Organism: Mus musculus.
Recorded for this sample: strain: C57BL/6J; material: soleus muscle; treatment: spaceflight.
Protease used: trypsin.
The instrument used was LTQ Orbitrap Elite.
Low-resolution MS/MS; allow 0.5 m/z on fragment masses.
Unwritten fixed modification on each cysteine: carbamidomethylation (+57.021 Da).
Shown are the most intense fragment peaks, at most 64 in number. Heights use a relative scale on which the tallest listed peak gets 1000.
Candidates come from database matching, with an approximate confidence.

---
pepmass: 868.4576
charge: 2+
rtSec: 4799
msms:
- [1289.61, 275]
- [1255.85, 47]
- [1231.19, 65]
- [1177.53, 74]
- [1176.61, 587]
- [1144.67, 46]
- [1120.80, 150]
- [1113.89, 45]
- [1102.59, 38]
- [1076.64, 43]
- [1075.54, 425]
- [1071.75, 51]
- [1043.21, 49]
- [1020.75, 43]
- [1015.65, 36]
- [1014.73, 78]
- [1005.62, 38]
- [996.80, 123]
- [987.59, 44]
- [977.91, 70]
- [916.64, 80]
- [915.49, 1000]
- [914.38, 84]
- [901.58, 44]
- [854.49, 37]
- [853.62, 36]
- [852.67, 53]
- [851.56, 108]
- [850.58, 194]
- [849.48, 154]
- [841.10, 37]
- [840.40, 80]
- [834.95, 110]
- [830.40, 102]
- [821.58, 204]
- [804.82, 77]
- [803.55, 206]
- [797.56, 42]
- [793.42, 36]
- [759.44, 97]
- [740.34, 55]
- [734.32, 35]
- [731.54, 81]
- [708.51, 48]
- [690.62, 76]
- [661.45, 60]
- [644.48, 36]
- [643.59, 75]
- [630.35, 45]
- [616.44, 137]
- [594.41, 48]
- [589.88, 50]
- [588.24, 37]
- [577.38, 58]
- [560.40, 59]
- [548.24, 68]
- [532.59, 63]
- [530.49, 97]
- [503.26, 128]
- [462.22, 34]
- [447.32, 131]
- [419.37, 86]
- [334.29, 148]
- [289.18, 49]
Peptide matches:
1. LGYILTCPSN[Deamidated]LGTGLR | 0.90
Modifications: deamidation on N10
Formula: C76H126N20O24S
Precursor error: +1.8 ppm
Annotation: y9 = 915.49; y11 = 1176.61; y10 = 1075.54; y12 = 1289.61; b7-H2O = 803.55; b7 = 821.58; b10 = 1120.80; b3 = 334.29; y6 = 616.44; b4 = 447.32; y5 = 503.26; a4 = 419.37; y7 = 731.54; y9 isotope = 916.64; b6-H2O = 643.59; y11 isotope = 1177.53; b6 = 661.45; b5 = 560.40; b9-H2O = 987.59; y10 isotope = 1076.64; b9 = 1005.62; b10-H2O = 1102.59; b6-H2O isotope = 644.48; a7 = 793.42